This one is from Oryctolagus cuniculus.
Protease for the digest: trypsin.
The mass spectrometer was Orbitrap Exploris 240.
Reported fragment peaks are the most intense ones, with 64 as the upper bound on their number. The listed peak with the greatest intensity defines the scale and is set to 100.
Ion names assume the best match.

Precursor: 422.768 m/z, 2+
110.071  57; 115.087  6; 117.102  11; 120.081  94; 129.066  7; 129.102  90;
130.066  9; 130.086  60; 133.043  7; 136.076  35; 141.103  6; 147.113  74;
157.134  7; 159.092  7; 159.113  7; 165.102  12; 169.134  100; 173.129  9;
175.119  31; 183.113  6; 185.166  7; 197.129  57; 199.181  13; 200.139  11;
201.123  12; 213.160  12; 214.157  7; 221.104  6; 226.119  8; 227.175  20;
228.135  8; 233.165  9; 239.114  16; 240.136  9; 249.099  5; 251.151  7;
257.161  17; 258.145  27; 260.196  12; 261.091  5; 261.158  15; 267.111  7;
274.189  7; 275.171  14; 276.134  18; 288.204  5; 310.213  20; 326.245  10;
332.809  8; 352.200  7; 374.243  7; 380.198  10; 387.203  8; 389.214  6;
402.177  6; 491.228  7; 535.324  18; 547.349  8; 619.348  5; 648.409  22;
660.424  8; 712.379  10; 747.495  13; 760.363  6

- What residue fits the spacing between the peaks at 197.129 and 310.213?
  They sit 113.084 apart, and that matches leucine or isoleucine (L/I) (residue mass 113.084).

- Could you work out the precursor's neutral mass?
  With 1.00728 as the proton mass, (m/z − 1.00728) × 2 = 843.521 Da.

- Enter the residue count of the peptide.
  The peptide is 7 residues long.

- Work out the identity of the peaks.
  - y1 +K, 147.113
- y2 +Q, 275.171
- y4 +IF, 535.324
- y5 +L, 648.409
- b2 +VP, 197.129
- b3 +L, 310.213
- y1-H2O, 129.102
- y1-NH3, 130.086
- y2-H2O, 257.161
- y2-NH3, 258.145
- a2, 169.134
- int. LI-CO, 199.181
- int. LI, 227.175
- int. IF-CO, 233.165
- int. IF, 261.158
- int. FQ, 276.134
- int. LIF, 374.243
- imm(F), 120.081

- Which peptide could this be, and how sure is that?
  VPLIFQK
Certainty: fairly confident, 90%

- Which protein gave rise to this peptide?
  Rho GTPase-activating protein 18 (ARHGAP18, G1SX88), residues 341 to 347.

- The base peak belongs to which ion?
  Ion a2 is the peak at m/z 169.134: the first 2 residues (VP), charge 1+, minus CO.

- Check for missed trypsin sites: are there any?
  None.